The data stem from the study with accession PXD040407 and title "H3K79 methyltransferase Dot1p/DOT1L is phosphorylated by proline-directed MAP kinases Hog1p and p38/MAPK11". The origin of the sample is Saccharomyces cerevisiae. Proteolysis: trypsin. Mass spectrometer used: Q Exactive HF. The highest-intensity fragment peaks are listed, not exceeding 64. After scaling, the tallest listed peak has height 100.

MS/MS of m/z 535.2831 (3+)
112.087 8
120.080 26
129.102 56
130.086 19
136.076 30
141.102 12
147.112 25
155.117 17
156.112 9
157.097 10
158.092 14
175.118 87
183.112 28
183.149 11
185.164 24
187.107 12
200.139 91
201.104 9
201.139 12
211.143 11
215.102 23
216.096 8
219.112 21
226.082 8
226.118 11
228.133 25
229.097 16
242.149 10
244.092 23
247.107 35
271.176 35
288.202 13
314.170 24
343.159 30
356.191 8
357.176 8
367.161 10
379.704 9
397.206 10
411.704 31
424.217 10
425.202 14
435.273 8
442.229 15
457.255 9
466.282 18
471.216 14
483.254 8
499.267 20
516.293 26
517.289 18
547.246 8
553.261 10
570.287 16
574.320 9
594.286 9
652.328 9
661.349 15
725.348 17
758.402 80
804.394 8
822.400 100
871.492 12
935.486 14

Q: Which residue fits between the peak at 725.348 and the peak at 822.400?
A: Observed difference: 97.052. Matching residue: proline (P). Residue mass: 97.053.

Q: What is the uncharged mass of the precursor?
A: The value is 1602.827 Da, the product of (m/z − 1.00728) and 3.

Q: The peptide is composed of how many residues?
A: 14 residues in total.

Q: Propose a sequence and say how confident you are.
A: NLQDVVIPSSM(ox)KEK, probability 99%

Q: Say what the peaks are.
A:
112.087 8 ?
120.080 26 ?
129.102 56 y1-18
130.086 19 y1-17
136.076 30 ?
141.102 12 ?
147.112 25 y1
155.117 17 ?
156.112 9 ?
157.097 10 ?
158.092 14 ?
175.118 87 ?
183.112 28 ?
183.149 11 ?
185.164 24 ?
187.107 12 ?
200.139 91 a2
201.104 9 ?
201.139 12 ?
211.143 11 ?
215.102 23 ?
216.096 8 ?
219.112 21 ?
226.082 8 ?
226.118 11 ?
228.133 25 b2
229.097 16 ?
242.149 10 ?
244.092 23 ?
247.107 35 ?
271.176 35 ?
288.202 13 ?
314.170 24 internal DVV
343.159 30 internal QDV
356.191 8 b3
357.176 8 internal LQD
367.161 10 ?
379.704 9 y7-64^2
397.206 10 ?
411.704 31 y7^2
424.217 10 ?
425.202 14 ?
435.273 8 ?
442.229 15 internal QDVV
457.255 9 ?
466.282 18 ?
471.216 14 b4
483.254 8 ?
499.267 20 ?
516.293 26 ?
517.289 18 ?
547.246 8 ?
553.261 10 b5-17
570.287 16 b5
574.320 9 y5-64
594.286 9 ?
652.328 9 b6-17
661.349 15 y6-64
725.348 17 y6
758.402 80 y7-64
804.394 8 y7-18
822.400 100 y7
871.492 12 y8-64
935.486 14 y8